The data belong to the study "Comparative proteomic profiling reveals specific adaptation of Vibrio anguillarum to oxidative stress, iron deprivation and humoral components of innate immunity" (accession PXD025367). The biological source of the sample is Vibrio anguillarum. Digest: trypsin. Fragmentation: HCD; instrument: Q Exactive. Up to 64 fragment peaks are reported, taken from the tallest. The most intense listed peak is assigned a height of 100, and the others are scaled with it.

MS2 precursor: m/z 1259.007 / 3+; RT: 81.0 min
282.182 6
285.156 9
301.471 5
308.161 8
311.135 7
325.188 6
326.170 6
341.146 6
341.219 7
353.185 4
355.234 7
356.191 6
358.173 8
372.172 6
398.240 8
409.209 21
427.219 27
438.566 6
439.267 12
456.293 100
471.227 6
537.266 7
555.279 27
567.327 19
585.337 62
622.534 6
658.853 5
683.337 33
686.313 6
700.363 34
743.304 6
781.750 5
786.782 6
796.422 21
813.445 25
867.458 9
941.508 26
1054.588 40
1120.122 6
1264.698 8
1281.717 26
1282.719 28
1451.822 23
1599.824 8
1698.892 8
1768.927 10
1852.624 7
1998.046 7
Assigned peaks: int. PAI at 282.18, int. GIN at 285.16, b3-H2O at 308.16, b3 at 326.17, int. INI at 341.22, int. IIQ at 355.23, int. AGIN at 356.19, int. TQQ at 358.17, int. GINI at 398.24, b4-H2O at 409.21, b4 at 427.22, y4-NH3 at 439.27, y4 at 456.29, b5-H2O at 537.27, b5 at 555.28, y5-H2O at 567.33, y5 at 585.34, b6 at 683.34, y6 at 700.36, b7 at 796.42, y7 at 813.45, b8 at 867.46, y8 at 941.51, y9 at 1054.59, y11-NH3 at 1264.70, y11 at 1281.72, y11 isotope at 1282.72, y13 at 1451.82, b16 at 1768.93
ID: (pyro)-QTITQQLAFALRDEVADLQQAGINIIQIDEPAIR 90%
PTMs: cyclisation to pyroglutamate on the N-terminus
Molecular formula: C166H272N46O54
Theoretical neutral mass: 3773.9952 Da
Explained intensity: 84%
Bonds covered: 15 of 33
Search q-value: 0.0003
From protein: 5-methyltetrahydropteroyltriglutamate--homocysteine methyltransferase (metE, A0A289GBF6)
Location: 576-609
Measured neutral mass: 3773.999 Da
Order not fixed by the main ion series: Q1-I3, F9-A16, D17-A21, G22-I23, N24-I25, P31-R34